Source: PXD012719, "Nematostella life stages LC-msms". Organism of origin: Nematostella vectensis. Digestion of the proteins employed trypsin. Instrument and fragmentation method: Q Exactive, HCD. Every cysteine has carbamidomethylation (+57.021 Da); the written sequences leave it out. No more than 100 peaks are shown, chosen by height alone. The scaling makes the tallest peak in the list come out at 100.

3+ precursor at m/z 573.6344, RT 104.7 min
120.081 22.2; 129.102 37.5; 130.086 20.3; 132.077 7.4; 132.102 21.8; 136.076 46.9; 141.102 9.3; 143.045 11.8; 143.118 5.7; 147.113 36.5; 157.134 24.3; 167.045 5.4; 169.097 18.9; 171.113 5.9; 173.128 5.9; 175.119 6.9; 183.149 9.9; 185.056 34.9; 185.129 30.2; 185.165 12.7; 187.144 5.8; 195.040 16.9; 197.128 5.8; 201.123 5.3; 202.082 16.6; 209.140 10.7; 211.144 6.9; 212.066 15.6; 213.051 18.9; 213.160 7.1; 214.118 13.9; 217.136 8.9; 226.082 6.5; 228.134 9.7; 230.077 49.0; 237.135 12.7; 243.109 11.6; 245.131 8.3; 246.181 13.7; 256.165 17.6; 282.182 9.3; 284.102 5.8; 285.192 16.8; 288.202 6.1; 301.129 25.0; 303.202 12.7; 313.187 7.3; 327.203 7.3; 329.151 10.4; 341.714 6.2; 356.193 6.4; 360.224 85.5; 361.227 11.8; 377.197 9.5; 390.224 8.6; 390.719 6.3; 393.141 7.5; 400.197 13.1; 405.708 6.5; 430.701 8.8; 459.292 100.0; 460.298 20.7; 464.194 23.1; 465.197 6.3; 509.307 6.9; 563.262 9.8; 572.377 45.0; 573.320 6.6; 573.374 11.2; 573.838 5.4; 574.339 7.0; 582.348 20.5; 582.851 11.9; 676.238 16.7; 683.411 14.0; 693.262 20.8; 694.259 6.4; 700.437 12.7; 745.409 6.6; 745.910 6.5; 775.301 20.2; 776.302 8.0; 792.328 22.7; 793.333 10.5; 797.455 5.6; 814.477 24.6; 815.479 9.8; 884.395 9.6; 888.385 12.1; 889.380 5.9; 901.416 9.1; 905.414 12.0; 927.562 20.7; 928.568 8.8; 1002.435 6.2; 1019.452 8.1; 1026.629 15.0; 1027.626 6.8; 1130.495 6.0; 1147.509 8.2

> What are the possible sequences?
1. DNYYHVINQLVGGVK [confident, 99%]

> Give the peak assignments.
129.102 y1-H2O | 130.086 y1-NH3 | 136.076 imm. Y | 147.113 y1 | 185.165 VI-CO internal | 202.082 a2 | 209.140 HV-CO internal | 212.066 b2-H2O | 213.051 b2-NH3 | 213.160 VI internal | 214.118 VGG internal | 228.134 IN internal | 230.077 b2 | 237.135 HV internal | 243.109 NQ internal | 246.181 y2 | 285.192 y3-H2O | 301.129 YH internal | 303.202 y3 | 313.187 VGGV internal | 327.203 VIN internal | 356.193 INQ internal | 360.224 y4 | 361.227 y4 isotope | 393.141 b3 | 400.197 YHV internal | 459.292 y5 | 460.298 y5 isotope | 464.194 YYH internal | 465.197 YYH internal isotope | 563.262 YYHV internal | 582.348 y11++ | 582.851 y11++ isotope | 676.238 b5-NH3 | 683.411 y7-NH3 | 693.262 b5 | 694.259 b5 isotope | 700.437 y7 | 745.409 y13++ | 745.910 y13++ isotope | 775.301 b6-NH3 | 776.302 b6-NH3 isotope | 792.328 b6 | 793.333 b6 isotope | 797.455 y8-NH3 | 814.477 y8 | 815.479 y8 isotope | 888.385 b7-NH3 | 905.414 b7 | 927.562 y9 | 928.568 y9 isotope | 1002.435 b8-NH3 | 1019.452 b8 | 1026.629 y10 | 1027.626 y10 isotope | 1130.495 b9-NH3 | 1147.509 b9

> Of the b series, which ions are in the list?
b2, b3, b5, b6, b7, b8 and b9.

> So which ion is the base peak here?
At m/z 459.292: y5, corresponding to the last 5 residues (VGGVK), charge 1+.